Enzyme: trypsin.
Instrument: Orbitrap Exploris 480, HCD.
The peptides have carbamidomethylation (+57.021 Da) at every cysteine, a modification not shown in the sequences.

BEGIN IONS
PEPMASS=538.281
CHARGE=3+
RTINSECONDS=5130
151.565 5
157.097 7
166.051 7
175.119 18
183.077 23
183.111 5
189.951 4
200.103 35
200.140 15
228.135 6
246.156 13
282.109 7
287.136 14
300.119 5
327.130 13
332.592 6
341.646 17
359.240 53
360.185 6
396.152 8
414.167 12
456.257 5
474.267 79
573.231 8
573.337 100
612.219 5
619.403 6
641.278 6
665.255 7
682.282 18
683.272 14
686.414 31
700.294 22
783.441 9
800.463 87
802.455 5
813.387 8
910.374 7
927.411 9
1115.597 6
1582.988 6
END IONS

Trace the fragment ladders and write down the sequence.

Precursor neutral mass is 1611.821 Da (m/z 538.281, charge state 3+).

y ions: C-terminus first, starting mass water plus a proton (19.018):
y1 175.119: +156.101 = R
y2 246.156: +71.037 = A
y3 359.240: +113.084 = L/I
y4 474.267: +115.027 = D
y5 573.337: +99.070 = V
y6 686.414: +113.077 = L/I
y7 800.463: +114.049 = N
Last y ion to whole peptide (MH+): 812.37 = a gap (residues unknown)

b-ion series, N-terminus onward, starting at 1.007 (a proton):
b2 200.103: +199.096 = a gap, perhaps A + Q
b3 287.136: +87.033 = S
b? 700.294: +413.158 = a gap (residues unknown)
b? 927.411: +227.117 = a gap, perhaps L/I + N, or Q + V

From b 700.294, y 800.463 and the neutral mass: 113.08 = L/I

Reading, N- to C-terminus: [199.096]S[413.158]LNLVDLAR (unresolved stretches are given as masses). Read L as L or I.

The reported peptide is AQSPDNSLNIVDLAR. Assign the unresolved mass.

The gap of 199.096 is AQ, calculated 199.096.
The gap of 413.158 is PDNS, calculated 413.155.
Peptide mass: 1611.822 Da (calculated).

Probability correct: 99%
What each peak is:
175.12,y1
183.08,b2-NH3
200.10,b2
200.14,LN-CO internal
228.14,LN internal
246.16,y2
282.11,SPD-H2O internal
287.14,b3
300.12,SPD internal
327.13,PDN internal
359.24,y3
456.26,y4-H2O
474.27,y4
573.34,y5
682.28,b7-H2O
683.27,b7-NH3
686.41,y6
700.29,b7
783.44,y7-NH3
800.46,y7
927.41,b9